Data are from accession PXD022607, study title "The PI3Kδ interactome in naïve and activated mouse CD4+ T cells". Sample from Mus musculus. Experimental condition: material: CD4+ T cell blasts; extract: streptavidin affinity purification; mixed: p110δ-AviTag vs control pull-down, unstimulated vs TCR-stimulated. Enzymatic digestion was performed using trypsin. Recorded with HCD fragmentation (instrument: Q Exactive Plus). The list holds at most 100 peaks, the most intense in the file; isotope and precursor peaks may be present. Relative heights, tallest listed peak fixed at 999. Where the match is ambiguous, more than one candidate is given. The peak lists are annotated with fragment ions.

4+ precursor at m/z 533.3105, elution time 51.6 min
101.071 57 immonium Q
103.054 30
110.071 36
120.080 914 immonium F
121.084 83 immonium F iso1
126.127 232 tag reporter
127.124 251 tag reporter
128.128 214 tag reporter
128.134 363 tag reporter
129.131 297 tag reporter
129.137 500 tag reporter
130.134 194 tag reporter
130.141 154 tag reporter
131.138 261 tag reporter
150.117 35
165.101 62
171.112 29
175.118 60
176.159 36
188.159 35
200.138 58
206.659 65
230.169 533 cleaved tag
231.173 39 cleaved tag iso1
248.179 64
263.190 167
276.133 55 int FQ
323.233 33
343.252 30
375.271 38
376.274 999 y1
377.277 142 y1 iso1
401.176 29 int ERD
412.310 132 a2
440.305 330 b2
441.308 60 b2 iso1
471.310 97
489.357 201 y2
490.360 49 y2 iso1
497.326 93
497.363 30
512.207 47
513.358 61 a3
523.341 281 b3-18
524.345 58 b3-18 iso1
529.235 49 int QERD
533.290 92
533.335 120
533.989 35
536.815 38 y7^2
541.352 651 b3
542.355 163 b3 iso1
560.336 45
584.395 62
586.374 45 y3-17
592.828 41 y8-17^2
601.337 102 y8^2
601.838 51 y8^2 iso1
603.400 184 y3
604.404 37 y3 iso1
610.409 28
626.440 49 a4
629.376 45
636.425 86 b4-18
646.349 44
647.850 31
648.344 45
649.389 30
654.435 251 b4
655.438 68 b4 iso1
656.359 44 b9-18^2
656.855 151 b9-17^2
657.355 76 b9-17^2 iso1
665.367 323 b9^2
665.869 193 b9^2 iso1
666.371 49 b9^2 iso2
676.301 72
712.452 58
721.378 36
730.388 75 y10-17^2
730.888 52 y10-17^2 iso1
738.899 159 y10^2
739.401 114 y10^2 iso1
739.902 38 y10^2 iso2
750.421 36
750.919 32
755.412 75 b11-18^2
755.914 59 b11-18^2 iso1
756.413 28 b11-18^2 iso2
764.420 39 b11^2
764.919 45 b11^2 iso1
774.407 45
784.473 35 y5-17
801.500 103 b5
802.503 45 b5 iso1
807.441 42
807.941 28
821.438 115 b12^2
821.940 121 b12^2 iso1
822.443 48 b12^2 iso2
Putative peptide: (tmt)-PITIFQERDPTNIK(tmt) (prob. 99%)
Elemental formula: C91[13C]8H162N22[15N]2O27
Calculated monoisotopic mass: 2129.2250 Da
Mass error: -5.7 ppm
Bonds covered: 10 of 13
Neutral mass: 2129.213 Da